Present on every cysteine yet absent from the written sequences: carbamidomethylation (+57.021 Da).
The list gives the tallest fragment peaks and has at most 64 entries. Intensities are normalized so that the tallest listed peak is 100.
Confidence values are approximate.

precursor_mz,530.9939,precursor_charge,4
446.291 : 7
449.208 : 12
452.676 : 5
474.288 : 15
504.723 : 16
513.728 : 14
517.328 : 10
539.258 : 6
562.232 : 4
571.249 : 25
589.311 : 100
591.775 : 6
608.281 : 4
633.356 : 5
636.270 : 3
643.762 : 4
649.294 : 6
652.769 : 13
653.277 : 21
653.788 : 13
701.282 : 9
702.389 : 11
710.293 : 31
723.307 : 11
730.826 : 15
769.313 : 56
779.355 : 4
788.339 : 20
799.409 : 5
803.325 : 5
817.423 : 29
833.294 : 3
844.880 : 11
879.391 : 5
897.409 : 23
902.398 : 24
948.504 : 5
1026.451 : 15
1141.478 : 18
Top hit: RIGFDLDYDEKDS[Formyl]SYNR
Match confidence: 0.80
Alternative assignments: RIGFDLDYDEKDSS[Formyl]YNR (0.05)
Precursor neutral mass: 2119.946 Da
What each peak is for the first candidate:
446.291 → a4
449.208 → y7(2+)
474.288 → b4
504.723 → y8-18(2+)
513.728 → y8(2+)
539.258 → y4
562.232 → y9-18(2+)
589.311 → b5
636.270 → y5-18
652.769 → y10(2+)
653.277 → y10(2+)+i
701.282 → y11-18(2+)
702.389 → b6
710.293 → y11(2+)
769.313 → y6
799.409 → b7-18
817.423 → b7
879.391 → y7-18
897.409 → y7
1026.451 → y8
1141.478 → y9

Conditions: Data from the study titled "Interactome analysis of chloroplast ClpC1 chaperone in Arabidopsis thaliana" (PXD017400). This sample is of Arabidopsis thaliana origin. Recorded for this sample: material: rosette leaf, StrepTactin affinity eluate. The sample was digested using trypsin. Spectra from Q Exactive.